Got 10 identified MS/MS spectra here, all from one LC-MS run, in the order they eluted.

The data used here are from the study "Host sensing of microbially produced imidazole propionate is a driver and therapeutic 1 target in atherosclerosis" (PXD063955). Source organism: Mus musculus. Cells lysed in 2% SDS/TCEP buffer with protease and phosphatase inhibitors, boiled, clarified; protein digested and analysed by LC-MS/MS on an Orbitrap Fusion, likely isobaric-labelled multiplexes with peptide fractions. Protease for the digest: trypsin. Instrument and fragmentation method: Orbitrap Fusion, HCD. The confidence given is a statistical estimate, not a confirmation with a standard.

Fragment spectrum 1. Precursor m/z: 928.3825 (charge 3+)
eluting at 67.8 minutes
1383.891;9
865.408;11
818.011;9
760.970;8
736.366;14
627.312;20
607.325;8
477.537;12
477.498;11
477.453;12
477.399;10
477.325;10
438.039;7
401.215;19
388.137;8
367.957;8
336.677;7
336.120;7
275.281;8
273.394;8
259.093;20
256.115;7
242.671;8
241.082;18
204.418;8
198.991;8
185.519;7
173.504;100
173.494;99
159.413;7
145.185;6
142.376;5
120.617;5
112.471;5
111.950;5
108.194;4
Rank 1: (+304.21)-AC(+57.02)AEEEEEEEEEEEEPEPER via the M+1 peak
Conf.: 90%
Peak identities: 627.312: y5 | 401.215: y3 | 736.366: b4 | 865.408: b5 | 607.325: b3

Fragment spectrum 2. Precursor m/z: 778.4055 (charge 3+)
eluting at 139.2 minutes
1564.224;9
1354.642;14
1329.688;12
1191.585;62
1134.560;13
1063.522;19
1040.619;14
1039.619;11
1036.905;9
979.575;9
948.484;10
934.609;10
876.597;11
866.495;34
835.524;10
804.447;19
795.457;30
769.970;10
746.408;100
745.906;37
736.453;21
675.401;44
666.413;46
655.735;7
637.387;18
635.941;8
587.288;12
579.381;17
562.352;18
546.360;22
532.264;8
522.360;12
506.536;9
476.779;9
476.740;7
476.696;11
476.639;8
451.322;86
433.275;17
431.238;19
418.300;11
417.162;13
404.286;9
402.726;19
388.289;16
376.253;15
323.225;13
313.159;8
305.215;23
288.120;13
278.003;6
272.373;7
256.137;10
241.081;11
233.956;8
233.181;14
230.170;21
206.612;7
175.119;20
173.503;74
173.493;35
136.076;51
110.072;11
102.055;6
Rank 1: (+304.21)-AGLEQ(+0.98)GSDAGYLAESQK(+304.21)
Conf.: 99%
Peak identities: 451.322: y1 | 1191.585: b10 | 136.076: imm. Y | 666.413: y3 | 675.401: b4 | 866.495: y5 | 795.457: y4 | 305.215: cleaved tag | 546.360: b3 | 804.447: b5 | 1063.522: b8 | 562.352: y2-NH3 | 579.381: y2 | 433.275: b2 | 376.253: b1 | 1354.642: b11 | 1134.560: b9 | 288.120: int(AES) | 979.575: y6 | 102.055: imm. E

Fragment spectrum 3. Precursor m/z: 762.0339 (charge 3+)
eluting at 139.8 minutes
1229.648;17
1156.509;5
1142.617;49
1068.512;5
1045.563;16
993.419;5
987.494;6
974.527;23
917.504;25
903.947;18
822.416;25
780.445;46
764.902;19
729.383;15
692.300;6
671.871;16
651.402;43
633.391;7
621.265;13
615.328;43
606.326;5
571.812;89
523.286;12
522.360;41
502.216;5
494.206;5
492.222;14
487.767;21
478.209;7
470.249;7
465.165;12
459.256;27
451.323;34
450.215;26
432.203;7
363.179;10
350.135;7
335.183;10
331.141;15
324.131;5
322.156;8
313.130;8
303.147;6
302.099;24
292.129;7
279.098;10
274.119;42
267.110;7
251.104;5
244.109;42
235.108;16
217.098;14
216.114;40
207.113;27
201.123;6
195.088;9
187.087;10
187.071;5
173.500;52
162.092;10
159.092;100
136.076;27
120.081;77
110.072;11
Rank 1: FSGWYDADLSPAGHEEAK(+304.21)
Conf.: 99%
Peak identities: 159.092: imm. W | 571.812: y8++ | 120.081: imm. F | 1142.617: y8 | 780.445: y4 | 651.402: y3 | 615.328: y9++ | 274.119: b3-H2O | 244.109: int(GW) | 522.360: y2 | 216.114: int(GW-CO) | 451.323: y1 | 459.256: y5++ | 207.113: a2 | 136.076: imm. Y | 450.215: a4 | 917.504: y5 | 822.416: y13++ | 302.099: int(DAD) | 974.527: y6 | 487.767: y6++ | 764.902: y12++ | 903.947: y14++ | 1229.648: y9 | 671.871: y10++ | 1045.563: y7 | 235.108: b2 | 331.141: int(SGW) | 729.383: y11++ | 492.222: int(PAGHE) | 217.098: b2-H2O | 621.265: int(PAGHEE) | 465.165: int(YDAD) | 523.286: y7++ | 110.072: imm. H | 279.098: int(YD) | 363.179: int(PAGH) | 195.088: int(GH) | 313.130: int(SGW-H2O) | 633.391: y3-H2O | 267.110: int(HE) | 292.129: b3 | 478.209: b4 | 350.135: int(YDA) | 201.123: int(LS) | 251.104: int(YD-CO) | 187.071: int(DA) | 324.131: int(GHE) | 606.326: y9-H2O++ | 494.206: int(SGWY)

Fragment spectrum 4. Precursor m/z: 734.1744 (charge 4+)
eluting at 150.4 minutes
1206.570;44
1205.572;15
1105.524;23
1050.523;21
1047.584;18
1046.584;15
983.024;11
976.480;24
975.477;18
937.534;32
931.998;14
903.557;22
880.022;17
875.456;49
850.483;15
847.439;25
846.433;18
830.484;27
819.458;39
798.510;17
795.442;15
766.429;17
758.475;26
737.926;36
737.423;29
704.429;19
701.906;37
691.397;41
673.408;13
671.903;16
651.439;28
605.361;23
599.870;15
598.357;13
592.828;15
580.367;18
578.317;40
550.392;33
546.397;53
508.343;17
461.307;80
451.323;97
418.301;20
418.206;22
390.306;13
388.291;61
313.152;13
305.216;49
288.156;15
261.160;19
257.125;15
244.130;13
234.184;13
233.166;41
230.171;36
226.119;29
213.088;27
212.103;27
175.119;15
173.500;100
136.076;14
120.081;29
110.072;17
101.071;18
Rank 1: VSGLGDK(+304.21)VDVGK(+304.21)DQEFTVK(+304.21)
Conf.: 90%
Peak identities: 451.323: y1 | 305.216: cleaved tag | 550.392: y2 | 937.534: y11++ | 120.081: imm. F | 226.119: b3-H2O | 651.439: y3 | 830.484: y9++ | 101.071: imm. Q | 880.022: y10++ | 798.510: y4 | 795.442: b17+++ | 244.130: b3

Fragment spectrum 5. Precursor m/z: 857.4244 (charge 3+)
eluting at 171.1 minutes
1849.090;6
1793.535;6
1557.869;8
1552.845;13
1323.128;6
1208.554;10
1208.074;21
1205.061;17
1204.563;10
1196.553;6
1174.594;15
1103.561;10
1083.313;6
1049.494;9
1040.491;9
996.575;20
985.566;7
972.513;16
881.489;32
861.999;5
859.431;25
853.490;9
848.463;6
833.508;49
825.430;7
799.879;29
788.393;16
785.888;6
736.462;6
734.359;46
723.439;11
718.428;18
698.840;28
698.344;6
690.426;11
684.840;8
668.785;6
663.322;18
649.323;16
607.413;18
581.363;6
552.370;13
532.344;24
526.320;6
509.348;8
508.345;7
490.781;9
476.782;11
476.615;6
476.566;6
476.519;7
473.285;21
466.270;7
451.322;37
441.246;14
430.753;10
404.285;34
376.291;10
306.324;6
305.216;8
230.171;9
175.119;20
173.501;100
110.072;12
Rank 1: (+304.21)-ADRDESSPYAAMLAAQ(+0.98)DVAQR
Conf.: 85%
Other candidates: something unlisted - 15%
Peak identities: 734.359: b11++ | 799.879: b12++ | 698.840: b10++ | 859.431: y8 | 473.285: y4 | 175.119: y1 | 663.322: b9++ | 788.393: y7 | 972.513: y9 | 1174.594: y11 | 1103.561: y10 | 1040.491: y19++ | 1049.494: b17++ | 305.216: cleaved tag

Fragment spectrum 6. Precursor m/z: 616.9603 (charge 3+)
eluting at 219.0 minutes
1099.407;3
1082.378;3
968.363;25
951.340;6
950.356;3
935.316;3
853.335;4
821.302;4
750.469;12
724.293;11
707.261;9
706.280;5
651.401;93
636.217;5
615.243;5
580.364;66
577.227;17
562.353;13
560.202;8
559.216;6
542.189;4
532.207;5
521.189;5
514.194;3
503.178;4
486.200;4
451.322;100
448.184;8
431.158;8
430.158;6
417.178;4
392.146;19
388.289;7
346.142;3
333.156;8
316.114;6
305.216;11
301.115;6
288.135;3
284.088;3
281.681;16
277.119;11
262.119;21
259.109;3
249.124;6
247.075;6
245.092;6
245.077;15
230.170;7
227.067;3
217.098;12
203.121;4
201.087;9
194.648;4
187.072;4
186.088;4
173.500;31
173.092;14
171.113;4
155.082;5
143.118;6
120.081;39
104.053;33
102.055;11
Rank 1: FNADEFEDMVAEK(+304.21)
Conf.: 99%
Peak identities: 451.322: y1 | 651.401: y3 | 580.364: y2 | 120.081: imm. F | 104.053: imm. M | 968.363: b8 | 262.119: b2 | 392.146: int(DEF) | 577.227: b5 | 281.681: y2-H2O++ | 245.077: int(DE) | 173.092: int(AE-CO) | 562.353: y2-H2O | 750.469: y4 | 305.216: cleaved tag | 724.293: b6 | 277.119: int(EF) | 102.055: imm. E | 201.087: int(AE) | 448.184: b4 | 431.158: b4-NH3 | 333.156: b3 | 560.202: b5-NH3 | 301.115: int(NAD) | 249.124: int(EF-CO) | 247.075: int(DM) | 316.114: int(ADE) | 245.092: b2-NH3 | 951.340: b8-NH3 | 430.158: int(NADE) | 559.216: b5-H2O | 143.118: int(VA-CO) | 706.280: b6-H2O | 521.189: int(DEFE) | 417.178: int(DMVA) | 186.088: int(NA) | 853.335: b7 | 171.113: int(VA) | 187.072: int(AD) | 259.109: int(EF-H2O) | 1099.407: b9 | 346.142: int(DMV) | 950.356: b8-H2O | 1082.378: b9-NH3 | 227.067: int(DE-H2O)

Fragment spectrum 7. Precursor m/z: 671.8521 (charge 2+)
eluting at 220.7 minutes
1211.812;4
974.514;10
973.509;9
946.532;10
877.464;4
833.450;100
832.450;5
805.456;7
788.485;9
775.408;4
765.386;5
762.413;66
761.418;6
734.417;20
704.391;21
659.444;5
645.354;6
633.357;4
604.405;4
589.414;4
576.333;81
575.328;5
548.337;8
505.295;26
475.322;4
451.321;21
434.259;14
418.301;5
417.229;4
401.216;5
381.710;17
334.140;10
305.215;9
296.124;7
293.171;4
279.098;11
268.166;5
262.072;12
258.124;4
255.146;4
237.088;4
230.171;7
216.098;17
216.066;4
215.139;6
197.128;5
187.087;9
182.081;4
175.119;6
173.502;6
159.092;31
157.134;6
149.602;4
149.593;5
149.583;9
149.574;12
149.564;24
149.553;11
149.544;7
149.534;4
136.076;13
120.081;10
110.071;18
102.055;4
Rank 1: (+304.21)-EAAWAITNY
Conf.: 99%
Peak identities: 833.450: b5 | 576.333: b3 | 762.413: b4 | 159.092: imm. W | 505.295: b2 | 734.417: a4 | 216.098: int(TN) | 434.259: b1 | 136.076: imm. Y | 279.098: y2-NH3 | 946.532: b6 | 305.215: cleaved tag | 548.337: a3 | 296.124: y2 | 805.456: a5 | 215.139: int(IT) | 197.128: int(IT-H2O) | 258.124: int(AW) | 182.081: y1 | 102.055: imm. E

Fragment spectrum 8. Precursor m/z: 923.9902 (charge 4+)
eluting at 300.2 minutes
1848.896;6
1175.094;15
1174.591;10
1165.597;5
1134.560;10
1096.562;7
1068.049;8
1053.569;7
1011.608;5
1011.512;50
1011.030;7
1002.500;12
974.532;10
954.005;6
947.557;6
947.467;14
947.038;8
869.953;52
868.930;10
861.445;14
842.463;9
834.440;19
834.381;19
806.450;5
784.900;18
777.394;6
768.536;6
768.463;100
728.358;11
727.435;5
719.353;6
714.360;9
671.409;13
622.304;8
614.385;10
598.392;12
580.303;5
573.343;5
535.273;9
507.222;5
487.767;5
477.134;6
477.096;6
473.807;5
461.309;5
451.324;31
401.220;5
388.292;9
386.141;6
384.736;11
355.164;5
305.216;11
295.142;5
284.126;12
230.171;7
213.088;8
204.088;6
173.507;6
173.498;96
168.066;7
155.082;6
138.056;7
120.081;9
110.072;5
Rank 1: (+304.21)-QQGAGDLC(+57.02)PSHLVAPADLGSSLFANIPGYK(+304.21) via the M+1 peak
Conf.: 85%
Other candidates: (+304.21)-QQGAGDLC(+57.02)PSHLVAPADLGSSLFAN(+0.98)IPGYK(+304.21) - 15%
Peak identities for the first candidate: 768.463: y4 | 869.953: b14++ | 1011.512: b17++ | 451.324: y1 | 834.440: b13++ | 784.900: b12++ | 1175.094: b21-NH3++ | 861.445: b6 | 671.409: y3 | 284.126: int(PAD) | 1002.500: b17-H2O++ | 384.736: y4++ | 305.216: cleaved tag | 728.358: b11++ | 1134.560: b8 | 974.532: b7 | 1174.591: b21-H2O++ | 614.385: y2 | 120.081: imm. F | 1068.049: b18++ | 1096.562: b19++ | 155.082: int(PG) | 719.353: b11-H2O++ | 954.005: b16++ | 110.072: imm. H | 355.164: int(APAD)

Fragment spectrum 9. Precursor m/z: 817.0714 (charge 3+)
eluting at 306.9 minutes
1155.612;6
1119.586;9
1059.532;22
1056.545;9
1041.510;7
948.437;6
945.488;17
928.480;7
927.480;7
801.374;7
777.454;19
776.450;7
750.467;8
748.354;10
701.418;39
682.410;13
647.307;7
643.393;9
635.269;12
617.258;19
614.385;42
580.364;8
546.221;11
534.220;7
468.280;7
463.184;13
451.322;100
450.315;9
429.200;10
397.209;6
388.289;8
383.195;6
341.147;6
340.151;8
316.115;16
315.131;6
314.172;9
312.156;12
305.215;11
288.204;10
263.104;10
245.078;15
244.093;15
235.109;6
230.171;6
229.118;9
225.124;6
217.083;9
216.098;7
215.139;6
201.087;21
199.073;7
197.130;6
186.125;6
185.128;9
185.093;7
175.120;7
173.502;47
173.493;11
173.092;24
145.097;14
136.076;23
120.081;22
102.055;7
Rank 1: TAFDEAIAELDTLNEDSYK(+304.21)
Conf.: 99%
Peak identities: 451.322: y1 | 614.385: y2 | 701.418: y3 | 173.092: b2 | 136.076: imm. Y | 1059.532: y6 | 120.081: imm. F | 201.087: int(EA) | 617.258: b6-H2O | 945.488: y5 | 316.115: int(DEA) | 245.078: int(DE) | 244.093: int(NE) | 145.097: a2 | 463.184: int(AFDE) | 635.269: b6 | 546.221: b5-H2O | 305.215: cleaved tag | 748.354: b7 | 263.104: int(FD) | 429.200: int(DEAI) | 229.118: int(LD) | 217.083: int(DT) | 185.128: int(AI) | 314.172: int(EAI) | 801.374: b8-H2O | 928.480: y5-H2O M+1 | 102.055: imm. E | 927.480: y5-H2O | 216.098: int(NE-CO) | 199.073: int(DT-H2O) | 215.139: int(TL) | 235.109: int(FD-CO) | 197.130: int(TL-H2O) | 948.437: b9

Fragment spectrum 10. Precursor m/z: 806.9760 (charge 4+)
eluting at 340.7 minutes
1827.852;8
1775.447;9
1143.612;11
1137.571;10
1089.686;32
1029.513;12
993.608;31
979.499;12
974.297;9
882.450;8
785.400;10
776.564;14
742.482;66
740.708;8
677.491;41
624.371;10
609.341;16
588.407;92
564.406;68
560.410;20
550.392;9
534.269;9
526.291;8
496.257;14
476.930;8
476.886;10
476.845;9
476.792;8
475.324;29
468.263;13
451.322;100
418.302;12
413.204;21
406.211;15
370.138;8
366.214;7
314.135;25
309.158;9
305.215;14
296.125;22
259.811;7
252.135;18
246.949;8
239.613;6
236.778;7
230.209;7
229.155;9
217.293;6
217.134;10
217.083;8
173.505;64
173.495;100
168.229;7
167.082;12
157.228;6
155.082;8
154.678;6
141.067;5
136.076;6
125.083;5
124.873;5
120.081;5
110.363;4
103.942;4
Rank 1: (+304.21)-LGLPGPPGPPGPQGPPGPFIPSEVLLK(+304.21) via the M+1 peak
Conf.: 90%
Peak identities: 451.322: y1 | 588.407: b3 | 564.406: y2 | 742.482: b5 | 677.491: y3 | 1089.686: y7 | 993.608: b8 | 475.324: b2 | 314.135: int(PSE) | 296.125: int(PSE-H2O) | 413.204: int(PSEV) | 560.410: a3 | 252.135: int(PGP) | 609.341: int(PPGPFI) | 406.211: int(PGPPG) | 496.257: int(PPGPF) | 776.564: y4 | 305.215: cleaved tag | 418.302: b1 | 309.158: int(GPPG) | 534.269: int(PPGPQG) | 526.291: int(PSEVL) | 155.082: int(PG) | 217.083: int(SE) | 120.081: imm. F